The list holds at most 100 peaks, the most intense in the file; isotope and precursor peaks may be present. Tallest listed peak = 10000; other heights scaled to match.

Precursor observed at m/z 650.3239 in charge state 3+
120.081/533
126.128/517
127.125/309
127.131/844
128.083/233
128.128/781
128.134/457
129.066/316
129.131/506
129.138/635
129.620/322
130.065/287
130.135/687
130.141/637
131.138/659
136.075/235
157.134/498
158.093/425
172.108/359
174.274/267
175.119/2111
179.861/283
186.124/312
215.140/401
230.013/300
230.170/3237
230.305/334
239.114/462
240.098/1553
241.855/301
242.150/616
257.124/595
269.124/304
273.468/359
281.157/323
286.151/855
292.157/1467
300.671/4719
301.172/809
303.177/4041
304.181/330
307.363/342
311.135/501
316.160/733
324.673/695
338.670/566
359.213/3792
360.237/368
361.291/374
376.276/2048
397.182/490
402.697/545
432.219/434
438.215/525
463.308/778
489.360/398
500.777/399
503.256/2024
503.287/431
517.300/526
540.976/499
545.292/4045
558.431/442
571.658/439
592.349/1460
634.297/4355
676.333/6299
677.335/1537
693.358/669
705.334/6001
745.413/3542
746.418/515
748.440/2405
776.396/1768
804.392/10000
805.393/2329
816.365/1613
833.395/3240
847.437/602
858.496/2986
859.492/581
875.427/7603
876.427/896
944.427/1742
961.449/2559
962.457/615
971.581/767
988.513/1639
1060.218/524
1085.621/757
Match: [+229.1629]-EWMQALQQAMAEQR, probability 99%
Calculated mass: 1947.9498 Da; Backbone bonds with an ion: 13 of 13; Measured neutral mass: 1947.950 Da; Residues the ladder does not order: none
Labelled peaks:
mz,ion
175.119,y1
303.177,y2
432.219,y3
503.256,y4
634.297,y5
705.334,y6
833.395,y7
961.449,y8
359.213,b1
545.292,b2
676.333,b3
804.392,b4
875.427,b5
988.513,b6
158.093,y1-NH3
286.151,y2-NH3
816.365,y7-NH3
944.427,y8-NH3
517.300,a2
776.396,a4
847.437,a5
242.150,int(LQ)
257.124,int(QQ)
230.170,tag ion
126.128,reporter ion
127.125,reporter ion
127.131,reporter ion
128.128,reporter ion
128.134,reporter ion
129.131,reporter ion
129.138,reporter ion
130.135,reporter ion
130.141,reporter ion
131.138,reporter ion
304.181,y2 isotope
677.335,b3 isotope
805.393,b4 isotope
876.427,b5 isotope
962.457,y8 isotope

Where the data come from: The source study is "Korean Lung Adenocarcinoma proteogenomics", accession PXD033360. The specimen is from Homo sapiens. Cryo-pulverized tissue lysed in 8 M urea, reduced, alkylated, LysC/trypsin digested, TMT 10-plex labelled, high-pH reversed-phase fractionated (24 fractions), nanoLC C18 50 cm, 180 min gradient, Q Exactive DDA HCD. Sample conditions: material: lung tissue; clinical group: never-smoker lung adenocarcinoma without EGFR or ALK alteration; extract: tryptic peptides, high-pH reversed-phase fraction, global proteome; fraction: 12. Digested with trypsin. The instrument in this experiment was Q Exactive; ions were fragmented by HCD.